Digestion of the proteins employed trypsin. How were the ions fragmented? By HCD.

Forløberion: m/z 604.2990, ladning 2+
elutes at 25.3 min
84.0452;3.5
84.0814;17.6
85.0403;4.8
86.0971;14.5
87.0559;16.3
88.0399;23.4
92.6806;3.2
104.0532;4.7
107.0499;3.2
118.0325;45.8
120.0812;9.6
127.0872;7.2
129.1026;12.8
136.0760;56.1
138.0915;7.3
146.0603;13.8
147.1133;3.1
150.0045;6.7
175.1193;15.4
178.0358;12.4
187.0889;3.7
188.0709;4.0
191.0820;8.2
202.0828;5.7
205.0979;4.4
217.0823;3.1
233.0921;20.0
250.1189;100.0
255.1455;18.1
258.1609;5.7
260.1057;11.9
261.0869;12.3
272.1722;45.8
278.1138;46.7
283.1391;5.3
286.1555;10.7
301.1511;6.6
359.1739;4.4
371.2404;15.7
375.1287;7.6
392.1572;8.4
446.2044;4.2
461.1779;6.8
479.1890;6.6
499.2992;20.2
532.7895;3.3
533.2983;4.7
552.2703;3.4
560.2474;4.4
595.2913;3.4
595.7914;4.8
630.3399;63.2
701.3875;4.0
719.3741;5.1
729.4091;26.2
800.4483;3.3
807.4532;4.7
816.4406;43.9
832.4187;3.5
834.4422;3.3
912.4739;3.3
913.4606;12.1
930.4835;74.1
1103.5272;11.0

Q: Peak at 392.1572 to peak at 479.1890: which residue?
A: The match is serine (S): gap 87.0318, residue mass 87.0320.

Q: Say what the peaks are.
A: 250.1189 a2 | 930.4835 y8 | 630.3399 y5 | 136.0760 Y immonium | 278.1138 b2 | 272.1722 y2 | 816.4406 y7 | 729.4091 y6 | 499.2992 y4 | 255.1455 y2-NH3 | 87.0559 a1 | 371.2404 y3 | 175.1193 y1 | 261.0869 b2-NH3 | 913.4606 y8-NH3 | 260.1057 b2-H2O | 392.1572 b3 | 375.1287 b3-NH3 | 461.1779 b4-H2O | 479.1890 b4 | 301.1511 internal NSV | 202.0828 internal NS | 283.1391 internal NSV-H2O | 595.7914 parent-NH3++ | 104.0532 M immonium | 560.2474 b5-H2O | 359.1739 internal VMQ | 446.2044 internal SVMQ | 84.0452 Q-NH3 immonium | 595.2913 parent-H2O++ | 912.4739 y8-H2O

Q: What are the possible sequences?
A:
  NYNSVMQVPR (prob. 99%)

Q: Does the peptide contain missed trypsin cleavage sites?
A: None.

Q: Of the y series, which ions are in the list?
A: y1, y2, y3, y4, y5, y6, y7 and y8.

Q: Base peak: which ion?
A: The peak at m/z 250.1189 comes from a2, that is, the first 2 residues (NY), charge 1+, minus CO.